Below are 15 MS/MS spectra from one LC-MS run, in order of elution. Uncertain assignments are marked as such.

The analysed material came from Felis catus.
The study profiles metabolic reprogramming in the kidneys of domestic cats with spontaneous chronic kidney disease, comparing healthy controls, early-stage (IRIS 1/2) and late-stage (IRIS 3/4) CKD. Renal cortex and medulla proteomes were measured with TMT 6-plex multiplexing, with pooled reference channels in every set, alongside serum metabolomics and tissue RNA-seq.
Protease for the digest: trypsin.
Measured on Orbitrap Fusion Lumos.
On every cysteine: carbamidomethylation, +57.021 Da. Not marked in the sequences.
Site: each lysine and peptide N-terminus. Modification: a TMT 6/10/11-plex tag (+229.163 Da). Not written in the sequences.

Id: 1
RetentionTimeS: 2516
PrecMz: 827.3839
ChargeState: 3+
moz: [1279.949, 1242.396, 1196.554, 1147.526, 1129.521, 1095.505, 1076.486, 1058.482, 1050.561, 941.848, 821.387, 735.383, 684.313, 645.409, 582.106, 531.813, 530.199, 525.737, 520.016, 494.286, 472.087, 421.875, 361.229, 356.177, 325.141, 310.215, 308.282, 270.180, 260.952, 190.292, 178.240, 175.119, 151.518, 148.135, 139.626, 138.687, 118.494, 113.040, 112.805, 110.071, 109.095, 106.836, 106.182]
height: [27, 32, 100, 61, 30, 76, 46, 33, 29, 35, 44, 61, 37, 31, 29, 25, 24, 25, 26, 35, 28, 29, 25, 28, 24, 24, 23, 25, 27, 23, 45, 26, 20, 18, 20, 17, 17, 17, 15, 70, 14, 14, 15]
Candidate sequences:
#1 TYFSCTSAHTSTGDGTAMVTR | fairly confident
PTMs: only the fixed ones
From protein: Succinate dehydrogenase [ubiquinone] flavoprotein subunit, mitochondrial (SDHA, A0ABI7VTC6)
Ions assigned: [(110.071, "H immonium"), (175.119, "y1"), (494.286, "b2"), (684.313, "b10-18^2"), (735.383, "y7"), (821.387, "precursor-18^3"), (1058.482, "b7-18"), (1076.486, "b7"), (1095.505, "y11"), (1129.521, "b8-18"), (1147.526, "b8"), (1196.554, "y12")]

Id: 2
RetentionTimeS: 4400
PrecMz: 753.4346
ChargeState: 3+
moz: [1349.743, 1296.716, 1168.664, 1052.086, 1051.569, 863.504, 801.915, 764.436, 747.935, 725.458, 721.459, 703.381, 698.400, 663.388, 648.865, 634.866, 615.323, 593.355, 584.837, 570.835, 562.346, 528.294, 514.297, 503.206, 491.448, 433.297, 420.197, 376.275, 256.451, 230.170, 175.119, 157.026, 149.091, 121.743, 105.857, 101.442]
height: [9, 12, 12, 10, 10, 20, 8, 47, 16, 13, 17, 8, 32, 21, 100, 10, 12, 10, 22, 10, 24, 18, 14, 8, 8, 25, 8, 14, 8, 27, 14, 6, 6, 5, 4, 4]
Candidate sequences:
#1 NRPNSGSLIQVVTTEGK | confident
PTMs: only the fixed ones
From protein: Dihydropteridine reductase (QDPR, A0ABI7Z0V0)
Ions assigned: [(230.170, "intact tag"), (376.275, "y1"), (433.297, "y2"), (528.294, "b8^2"), (562.346, "y3"), (584.837, "b9^2"), (593.355, "y9-18^2"), (648.865, "b10^2"), (663.388, "y4"), (698.400, "b11^2"), (747.935, "b12^2"), (764.436, "y5"), (863.504, "y6"), (1168.664, "b9"), (1296.716, "b10")]

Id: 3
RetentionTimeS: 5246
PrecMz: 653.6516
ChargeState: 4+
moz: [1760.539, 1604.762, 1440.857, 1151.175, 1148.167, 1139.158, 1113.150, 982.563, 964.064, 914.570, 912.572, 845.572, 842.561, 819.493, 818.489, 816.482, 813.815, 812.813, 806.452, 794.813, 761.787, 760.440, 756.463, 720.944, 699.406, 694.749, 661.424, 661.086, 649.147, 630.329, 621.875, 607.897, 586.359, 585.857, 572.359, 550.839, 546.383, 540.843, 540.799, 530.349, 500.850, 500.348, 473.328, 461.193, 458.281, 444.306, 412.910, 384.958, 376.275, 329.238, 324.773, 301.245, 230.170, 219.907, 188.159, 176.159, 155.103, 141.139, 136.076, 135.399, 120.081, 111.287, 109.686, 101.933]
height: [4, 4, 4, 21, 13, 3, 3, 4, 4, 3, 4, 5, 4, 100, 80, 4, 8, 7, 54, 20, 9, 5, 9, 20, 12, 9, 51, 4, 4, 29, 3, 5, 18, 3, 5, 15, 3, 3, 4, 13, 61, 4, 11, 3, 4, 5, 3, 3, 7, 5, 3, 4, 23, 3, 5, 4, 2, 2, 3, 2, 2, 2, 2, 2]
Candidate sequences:
#1 VEGDLKAPEVDIKGPK | confident
PTMs: only the fixed ones
From protein: AHNAK nucleoprotein (AHNAK, A0ABI8ARF9)
Ions assigned: [(230.170, "intact tag"), (301.245, "a1"), (329.238, "b1"), (376.275, "y1"), (444.306, "y4^2"), (458.281, "b2"), (473.328, "y2"), (500.850, "y5^2"), (530.349, "y3"), (550.839, "b6^2"), (586.359, "b7^2"), (607.897, "y7^2"), (630.329, "b4"), (649.147, "precursor-18^4"), (661.424, "y12^3"), (694.749, "b13^3"), (699.406, "b9^2"), (720.944, "y9^2"), (756.463, "y10^2"), (761.787, "y15^3"), (806.452, "b11^2")]

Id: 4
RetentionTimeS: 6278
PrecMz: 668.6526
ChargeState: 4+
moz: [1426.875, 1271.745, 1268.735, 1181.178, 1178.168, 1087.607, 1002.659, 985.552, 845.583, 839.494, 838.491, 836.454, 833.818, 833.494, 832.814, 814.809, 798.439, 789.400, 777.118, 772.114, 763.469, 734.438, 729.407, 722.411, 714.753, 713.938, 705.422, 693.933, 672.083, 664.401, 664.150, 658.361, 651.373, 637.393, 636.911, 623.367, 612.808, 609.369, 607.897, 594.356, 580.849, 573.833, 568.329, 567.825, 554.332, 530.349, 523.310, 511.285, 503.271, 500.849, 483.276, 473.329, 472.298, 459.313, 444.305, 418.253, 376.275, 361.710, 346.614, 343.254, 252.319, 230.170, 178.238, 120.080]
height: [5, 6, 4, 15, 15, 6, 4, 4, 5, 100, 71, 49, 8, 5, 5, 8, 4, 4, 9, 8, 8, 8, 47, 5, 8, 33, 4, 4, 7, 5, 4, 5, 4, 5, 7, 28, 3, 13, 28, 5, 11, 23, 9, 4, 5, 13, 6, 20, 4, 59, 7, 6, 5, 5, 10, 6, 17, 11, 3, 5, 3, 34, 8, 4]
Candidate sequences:
#1 IEGEMKVPDVDIKGPK | confident
PTMs: only the fixed ones
From protein: AHNAK nucleoprotein (AHNAK, A0ABI8ARF9)
Ions assigned: [(230.170, "intact tag"), (343.254, "b1"), (376.275, "y1"), (444.305, "y4^2"), (472.298, "b2"), (473.329, "y2"), (500.849, "y5^2"), (530.349, "y3"), (573.833, "b6^2"), (607.897, "y7^2"), (623.367, "b7^2"), (658.361, "b4"), (664.150, "precursor-18^4"), (664.401, "precursor-17^4"), (672.083, "y12^3"), (705.422, "y9-17^2"), (713.938, "y9^2"), (714.753, "b13^3"), (729.407, "b9^2"), (763.469, "y10^2"), (777.118, "y15^3"), (789.400, "b5"), (836.454, "b11^2"), (1426.875, "y9")]

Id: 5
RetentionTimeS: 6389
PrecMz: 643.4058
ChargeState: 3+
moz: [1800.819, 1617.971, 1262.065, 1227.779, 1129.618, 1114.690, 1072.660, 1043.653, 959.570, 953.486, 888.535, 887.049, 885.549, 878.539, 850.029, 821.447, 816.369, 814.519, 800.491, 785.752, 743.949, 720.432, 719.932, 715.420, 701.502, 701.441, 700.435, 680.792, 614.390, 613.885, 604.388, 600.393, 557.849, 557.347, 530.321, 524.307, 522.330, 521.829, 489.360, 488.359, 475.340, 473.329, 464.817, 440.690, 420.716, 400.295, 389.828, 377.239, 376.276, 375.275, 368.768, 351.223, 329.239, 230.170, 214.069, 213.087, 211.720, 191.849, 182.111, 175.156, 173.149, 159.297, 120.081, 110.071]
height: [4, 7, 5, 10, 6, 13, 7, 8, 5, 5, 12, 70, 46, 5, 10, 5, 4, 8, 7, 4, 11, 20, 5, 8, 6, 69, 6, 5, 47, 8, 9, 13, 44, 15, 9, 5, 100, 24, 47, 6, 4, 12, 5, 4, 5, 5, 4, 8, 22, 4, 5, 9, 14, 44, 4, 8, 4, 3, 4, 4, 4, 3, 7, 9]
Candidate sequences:
#1 VLKEDALPDLK | confident
PTMs: only the fixed ones
Ions assigned: [(213.087, "PD internal"), (230.170, "intact tag"), (329.239, "b1"), (351.223, "y4^2"), (376.276, "y1"), (400.295, "b3^2"), (464.817, "b4^2"), (489.360, "y2"), (522.330, "b5^2"), (557.849, "b6^2"), (600.393, "LKE internal"), (604.388, "y3"), (614.390, "b7^2"), (701.441, "y4"), (715.420, "LKED internal"), (720.432, "b9^2"), (743.949, "y9^2"), (800.491, "y10^2"), (814.519, "y5"), (1043.653, "b5"), (1114.690, "b6"), (1227.779, "b7")]

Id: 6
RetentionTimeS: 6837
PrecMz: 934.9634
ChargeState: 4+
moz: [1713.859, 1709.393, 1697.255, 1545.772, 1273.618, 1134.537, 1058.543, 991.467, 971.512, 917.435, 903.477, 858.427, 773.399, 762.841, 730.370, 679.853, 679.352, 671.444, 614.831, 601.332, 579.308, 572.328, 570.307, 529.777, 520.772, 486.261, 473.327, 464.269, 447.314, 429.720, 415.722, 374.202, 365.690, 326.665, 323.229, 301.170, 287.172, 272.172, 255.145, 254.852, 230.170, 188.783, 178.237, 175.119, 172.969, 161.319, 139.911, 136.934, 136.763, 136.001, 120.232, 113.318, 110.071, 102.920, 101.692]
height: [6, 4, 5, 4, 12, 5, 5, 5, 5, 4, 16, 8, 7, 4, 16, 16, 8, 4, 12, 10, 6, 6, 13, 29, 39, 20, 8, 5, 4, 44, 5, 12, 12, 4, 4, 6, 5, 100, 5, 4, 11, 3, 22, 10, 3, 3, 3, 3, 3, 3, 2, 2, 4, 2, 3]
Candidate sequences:
#1 AYHEQLSVAEITNACFEPANQMVKCDPR | fairly confident
PTMs: only the fixed ones
Ions assigned: [(110.071, "H immonium"), (175.119, "y1"), (230.170, "intact tag"), (255.145, "y2-17"), (272.172, "y2"), (301.170, "b3^2"), (365.690, "b4^2"), (429.720, "b5^2"), (464.269, "b2"), (486.261, "b6^2"), (520.772, "b7-18^2"), (529.777, "b7^2"), (570.307, "b8-18^2"), (579.308, "b8^2"), (601.332, "b3"), (614.831, "b9^2"), (679.352, "b10^2"), (679.853, "y9-18^2"), (730.370, "b4"), (858.427, "b5"), (971.512, "b6"), (1058.543, "b7")]

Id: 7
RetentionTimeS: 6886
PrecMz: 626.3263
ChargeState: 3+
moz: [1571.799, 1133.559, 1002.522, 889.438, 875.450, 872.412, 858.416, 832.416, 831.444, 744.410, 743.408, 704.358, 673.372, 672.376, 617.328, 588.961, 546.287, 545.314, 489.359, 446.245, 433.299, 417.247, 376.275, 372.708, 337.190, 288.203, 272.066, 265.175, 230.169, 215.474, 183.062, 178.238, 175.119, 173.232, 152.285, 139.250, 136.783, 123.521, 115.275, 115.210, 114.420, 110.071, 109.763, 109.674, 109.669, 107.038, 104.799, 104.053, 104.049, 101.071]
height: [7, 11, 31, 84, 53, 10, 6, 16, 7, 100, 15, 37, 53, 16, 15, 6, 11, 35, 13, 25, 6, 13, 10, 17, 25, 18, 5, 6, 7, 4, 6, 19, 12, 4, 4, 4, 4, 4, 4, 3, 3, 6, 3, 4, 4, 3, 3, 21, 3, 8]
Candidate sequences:
#1 SEVQAMLGQSAEELR | confident
PTMs: only the fixed ones
From protein: Apolipoprotein E (NOP53, A0ABI7Y5R7)
Ions assigned: [(101.071, "Q immonium"), (104.053, "M immonium"), (175.119, "y1"), (230.169, "intact tag"), (288.203, "y2"), (417.247, "y3"), (446.245, "b2"), (545.314, "b3"), (546.287, "y4"), (617.328, "y5"), (673.372, "b4"), (704.358, "y6"), (744.410, "b5"), (832.416, "y7"), (858.416, "b6-17"), (872.412, "y8-17"), (875.450, "b6"), (889.438, "y8"), (1002.522, "y9"), (1133.559, "y10")]

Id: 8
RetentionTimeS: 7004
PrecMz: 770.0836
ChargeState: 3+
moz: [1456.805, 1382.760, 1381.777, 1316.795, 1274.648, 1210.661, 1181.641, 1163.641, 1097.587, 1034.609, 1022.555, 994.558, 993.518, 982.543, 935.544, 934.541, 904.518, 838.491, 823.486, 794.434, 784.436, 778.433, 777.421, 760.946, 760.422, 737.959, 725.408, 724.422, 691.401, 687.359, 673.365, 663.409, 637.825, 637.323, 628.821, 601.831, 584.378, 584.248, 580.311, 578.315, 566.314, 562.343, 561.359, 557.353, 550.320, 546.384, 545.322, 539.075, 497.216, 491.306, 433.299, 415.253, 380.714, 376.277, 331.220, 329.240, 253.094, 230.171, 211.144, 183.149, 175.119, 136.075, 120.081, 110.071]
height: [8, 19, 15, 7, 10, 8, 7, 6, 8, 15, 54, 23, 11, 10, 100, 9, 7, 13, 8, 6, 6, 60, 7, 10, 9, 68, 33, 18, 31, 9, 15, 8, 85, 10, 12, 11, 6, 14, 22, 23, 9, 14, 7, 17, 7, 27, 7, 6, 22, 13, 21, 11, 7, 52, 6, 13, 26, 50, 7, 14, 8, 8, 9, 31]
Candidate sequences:
#1 GQYISPFHDVPIYADK | confident
PTMs: only the fixed ones
From protein: inorganic diphosphatase (PPA1, A0ABI7YW96)
Ions assigned: [(110.071, "H immonium"), (120.081, "F immonium"), (136.075, "Y immonium"), (183.149, "PI-28 internal"), (211.144, "PI internal"), (230.171, "intact tag"), (253.094, "HD internal"), (376.277, "y1"), (415.253, "b2"), (491.306, "y2"), (497.216, "PFHD internal"), (550.320, "a3"), (562.343, "y3"), (566.314, "y8-18^2"), (578.315, "b3"), (580.311, "b8^2"), (628.821, "b9-18^2"), (637.825, "b9^2"), (663.409, "a4"), (687.359, "b10^2"), (691.401, "b4"), (725.408, "y4"), (760.422, "b5-18"), (778.433, "b5"), (838.491, "y5"), (935.544, "y6"), (994.558, "a7"), (1022.555, "b7"), (1034.609, "y7"), (1274.648, "b9")]

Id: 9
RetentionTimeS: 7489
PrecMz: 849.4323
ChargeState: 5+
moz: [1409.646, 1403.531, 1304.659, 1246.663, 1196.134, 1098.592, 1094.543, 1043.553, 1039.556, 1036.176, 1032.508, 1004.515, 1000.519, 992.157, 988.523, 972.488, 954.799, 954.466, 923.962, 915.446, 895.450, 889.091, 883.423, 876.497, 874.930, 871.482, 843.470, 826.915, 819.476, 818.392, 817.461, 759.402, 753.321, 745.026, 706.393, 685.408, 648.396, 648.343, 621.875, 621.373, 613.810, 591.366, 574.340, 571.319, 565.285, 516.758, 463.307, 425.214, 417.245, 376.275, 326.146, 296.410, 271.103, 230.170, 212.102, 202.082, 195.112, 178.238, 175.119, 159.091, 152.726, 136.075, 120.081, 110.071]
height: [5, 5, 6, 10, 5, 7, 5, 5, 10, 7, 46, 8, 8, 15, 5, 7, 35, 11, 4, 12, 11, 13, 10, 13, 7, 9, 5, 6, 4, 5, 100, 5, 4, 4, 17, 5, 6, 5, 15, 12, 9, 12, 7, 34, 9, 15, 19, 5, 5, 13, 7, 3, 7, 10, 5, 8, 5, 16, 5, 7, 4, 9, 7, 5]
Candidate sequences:
#1 YGPQYGHPPPPPPPPEYGPHADSPVLMVYGLDQSK | fairly confident
PTMs: only the fixed ones
From protein: RRM domain-containing protein (HNRNPL, A0ABI8AAC1)
Ions assigned: [(110.071, "H immonium"), (136.075, "Y immonium"), (230.170, "intact tag"), (376.275, "y1"), (463.307, "y2"), (516.758, "b7^2"), (565.285, "b8^2"), (574.340, "y3-17"), (591.366, "y3"), (613.810, "b9^2"), (706.393, "y4"), (819.476, "y5"), (876.497, "y6"), (889.091, "b23^3"), (895.450, "b6"), (954.466, "b25^3"), (954.799, "b25^3 M+1"), (992.157, "b26^3"), (1004.515, "a7"), (1032.508, "b7"), (1039.556, "y7"), (1043.553, "y17^2")]

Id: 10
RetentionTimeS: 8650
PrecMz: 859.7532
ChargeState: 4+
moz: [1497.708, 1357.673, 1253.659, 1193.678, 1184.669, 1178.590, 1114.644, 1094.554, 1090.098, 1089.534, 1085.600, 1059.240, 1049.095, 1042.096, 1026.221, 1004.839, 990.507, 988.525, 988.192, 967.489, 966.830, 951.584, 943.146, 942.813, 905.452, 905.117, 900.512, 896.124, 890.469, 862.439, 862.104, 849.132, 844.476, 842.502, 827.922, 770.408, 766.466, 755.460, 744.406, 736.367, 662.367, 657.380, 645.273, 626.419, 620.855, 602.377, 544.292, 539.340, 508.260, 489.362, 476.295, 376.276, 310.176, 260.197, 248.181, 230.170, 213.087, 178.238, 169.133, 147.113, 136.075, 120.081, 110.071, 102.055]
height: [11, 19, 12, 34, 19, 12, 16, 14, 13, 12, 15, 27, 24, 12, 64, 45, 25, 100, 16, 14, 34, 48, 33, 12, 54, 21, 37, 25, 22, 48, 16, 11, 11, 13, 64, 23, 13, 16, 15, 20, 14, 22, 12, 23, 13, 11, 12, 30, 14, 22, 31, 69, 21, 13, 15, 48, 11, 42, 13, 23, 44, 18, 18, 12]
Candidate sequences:
#1 DAQLITVDEKLDITTLTGVPVEHIK | fairly confident
PTMs: only the fixed ones
From protein: NADH dehydrogenase [ubiquinone] iron-sulfur protein 4, mitochondrial (NDUFS4, A0ABI7XQT1)
Ions assigned: [(102.055, "E immonium"), (110.071, "H immonium"), (230.170, "intact tag"), (376.276, "y1"), (476.295, "y6^2"), (489.362, "y2"), (544.292, "b3"), (626.419, "y3"), (657.380, "b4"), (755.460, "y4"), (900.512, "b12^2"), (951.584, "y6"), (1049.095, "b15-18^2"), (1085.600, "b8"), (1114.644, "b16^2"), (1184.669, "b18-18^2"), (1193.678, "b18^2")]

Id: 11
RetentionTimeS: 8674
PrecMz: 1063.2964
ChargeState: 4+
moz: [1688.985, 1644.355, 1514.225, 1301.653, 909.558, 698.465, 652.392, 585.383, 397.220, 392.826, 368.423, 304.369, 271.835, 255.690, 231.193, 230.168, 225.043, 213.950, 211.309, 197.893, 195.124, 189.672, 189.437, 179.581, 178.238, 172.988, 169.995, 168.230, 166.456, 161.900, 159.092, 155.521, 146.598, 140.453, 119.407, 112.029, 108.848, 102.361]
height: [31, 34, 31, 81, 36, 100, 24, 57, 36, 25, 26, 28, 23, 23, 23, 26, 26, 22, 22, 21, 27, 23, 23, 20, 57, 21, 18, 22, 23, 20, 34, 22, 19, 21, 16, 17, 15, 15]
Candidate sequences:
#1 ELLLPNWQGSGSHGLTIAQRDDGVFVQEVMQNSPAAR | tentative
Ions assigned: [(159.092, "W immonium"), (230.168, "intact tag"), (397.220, "y4-17"), (585.383, "b3"), (698.465, "b4"), (909.558, "b6"), (1301.653, "y24^2"), (1514.225, "y29^2")]

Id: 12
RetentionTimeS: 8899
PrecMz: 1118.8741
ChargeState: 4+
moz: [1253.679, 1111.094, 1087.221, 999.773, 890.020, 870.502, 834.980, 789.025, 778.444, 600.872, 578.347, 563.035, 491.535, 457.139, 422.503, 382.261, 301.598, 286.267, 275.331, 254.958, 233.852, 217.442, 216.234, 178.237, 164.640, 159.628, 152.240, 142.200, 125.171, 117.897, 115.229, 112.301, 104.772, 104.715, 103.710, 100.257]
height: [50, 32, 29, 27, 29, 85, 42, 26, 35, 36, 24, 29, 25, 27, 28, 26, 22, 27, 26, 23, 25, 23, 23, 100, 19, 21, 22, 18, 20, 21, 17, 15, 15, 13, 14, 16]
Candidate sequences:
#1 QSKPVTTPEEIAQVATISANGDKEIGNIISDAMK | tentative
Ions assigned: [(578.347, "y3"), (600.872, "b7^2"), (778.444, "b10^2"), (834.980, "b11^2"), (870.502, "b12^2"), (1111.094, "y17^2"), (1253.679, "y20^2")]

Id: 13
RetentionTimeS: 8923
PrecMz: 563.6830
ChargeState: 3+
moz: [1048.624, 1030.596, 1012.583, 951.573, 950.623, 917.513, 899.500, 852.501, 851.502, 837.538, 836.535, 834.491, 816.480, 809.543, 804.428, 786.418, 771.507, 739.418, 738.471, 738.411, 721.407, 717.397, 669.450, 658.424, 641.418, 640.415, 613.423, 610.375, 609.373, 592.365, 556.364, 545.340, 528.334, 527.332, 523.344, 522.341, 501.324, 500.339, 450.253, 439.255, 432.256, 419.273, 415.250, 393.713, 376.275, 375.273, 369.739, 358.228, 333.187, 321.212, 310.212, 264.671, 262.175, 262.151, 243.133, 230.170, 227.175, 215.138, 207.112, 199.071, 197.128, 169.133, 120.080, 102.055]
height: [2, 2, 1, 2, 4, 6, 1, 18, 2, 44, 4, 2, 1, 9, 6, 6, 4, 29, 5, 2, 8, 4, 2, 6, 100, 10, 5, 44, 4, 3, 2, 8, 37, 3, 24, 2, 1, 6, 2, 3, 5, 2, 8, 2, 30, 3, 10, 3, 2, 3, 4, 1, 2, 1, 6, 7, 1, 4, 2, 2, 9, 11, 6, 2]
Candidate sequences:
#1 QGLLPVLESFK | confident
PTMs: only the fixed ones
From protein: Apolipoprotein A-I (APOA1, A0ABI7YH13)
Ions assigned: [(102.055, "E immonium"), (120.080, "F immonium"), (169.133, "PV-28 internal"), (197.128, "PV internal"), (215.138, "LE-28 internal"), (227.175, "LL internal"), (230.170, "intact tag"), (243.133, "LE internal"), (262.175, "y2^2"), (310.212, "LPV internal"), (358.228, "b1"), (376.275, "y1"), (415.250, "b2"), (439.255, "PVLE internal"), (500.339, "a3"), (523.344, "y2"), (528.334, "b3"), (592.365, "y3-18"), (610.375, "y3"), (613.423, "a4"), (641.418, "b4"), (721.407, "y4-18"), (738.471, "b5"), (739.418, "y4"), (809.543, "a6"), (834.491, "y5-18"), (837.538, "b6"), (852.501, "y5"), (950.623, "b7"), (951.573, "y6"), (1048.624, "y7")]

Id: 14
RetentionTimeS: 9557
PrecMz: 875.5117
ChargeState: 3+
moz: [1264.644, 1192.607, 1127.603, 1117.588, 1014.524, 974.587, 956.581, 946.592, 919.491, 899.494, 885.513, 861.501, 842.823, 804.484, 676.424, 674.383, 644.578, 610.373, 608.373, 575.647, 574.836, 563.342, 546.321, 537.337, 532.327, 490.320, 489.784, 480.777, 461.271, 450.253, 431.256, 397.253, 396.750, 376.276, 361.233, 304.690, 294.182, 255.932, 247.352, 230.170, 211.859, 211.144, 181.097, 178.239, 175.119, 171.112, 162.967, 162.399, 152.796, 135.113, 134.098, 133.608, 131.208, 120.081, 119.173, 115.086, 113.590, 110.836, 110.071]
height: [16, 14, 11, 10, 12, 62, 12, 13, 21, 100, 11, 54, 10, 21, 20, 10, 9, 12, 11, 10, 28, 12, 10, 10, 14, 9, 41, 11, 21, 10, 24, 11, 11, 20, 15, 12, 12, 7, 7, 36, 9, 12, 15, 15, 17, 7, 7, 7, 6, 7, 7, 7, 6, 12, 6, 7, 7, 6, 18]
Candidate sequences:
#1 LYGIQGIPTLIVLDPQGEVITR | fairly confident
PTMs: only the fixed ones
From protein: Nucleoredoxin (NXN, A0ABI8ANU8)
Ions assigned: [(175.119, "y1"), (230.170, "intact tag"), (450.253, "y8^2"), (563.342, "b3"), (674.383, "y6"), (676.424, "b4"), (804.484, "b5"), (861.501, "b6"), (899.494, "y8"), (946.592, "a7"), (956.581, "b7-18"), (974.587, "b7"), (1014.524, "y9"), (1127.603, "y10")]

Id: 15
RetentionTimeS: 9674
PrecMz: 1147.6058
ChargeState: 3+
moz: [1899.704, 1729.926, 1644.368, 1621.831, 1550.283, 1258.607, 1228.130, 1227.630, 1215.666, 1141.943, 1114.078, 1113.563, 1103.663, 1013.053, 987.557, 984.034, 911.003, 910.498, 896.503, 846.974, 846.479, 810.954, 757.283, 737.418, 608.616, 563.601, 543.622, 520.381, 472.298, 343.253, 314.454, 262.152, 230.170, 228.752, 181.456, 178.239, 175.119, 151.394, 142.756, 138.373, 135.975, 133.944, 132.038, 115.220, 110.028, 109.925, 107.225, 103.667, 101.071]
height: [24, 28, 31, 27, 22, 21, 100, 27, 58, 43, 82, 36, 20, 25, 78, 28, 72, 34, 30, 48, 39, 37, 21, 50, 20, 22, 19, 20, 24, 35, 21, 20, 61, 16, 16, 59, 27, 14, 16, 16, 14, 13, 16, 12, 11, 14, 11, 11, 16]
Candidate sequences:
#1 LELAQYREVAAFAQFGSDLDAATQQLLSR | fairly confident
PTMs: only the fixed ones
From protein: ATP synthase subunit alpha (ATP5F1A, A0ABI7YD11)
Ions assigned: [(101.071, "Q immonium"), (175.119, "y1"), (230.170, "intact tag"), (262.152, "y2"), (343.253, "b1"), (472.298, "b2"), (737.418, "b11^2"), (810.954, "b12^2"), (846.479, "b13^2"), (846.974, "b13^2 M+1"), (910.498, "b14^2"), (911.003, "b14^2 M+1"), (984.034, "b15^2"), (987.557, "y9"), (1113.563, "b18^2"), (1141.943, "precursor-17^3"), (1215.666, "y11"), (1227.630, "b20^2"), (1621.831, "y15")]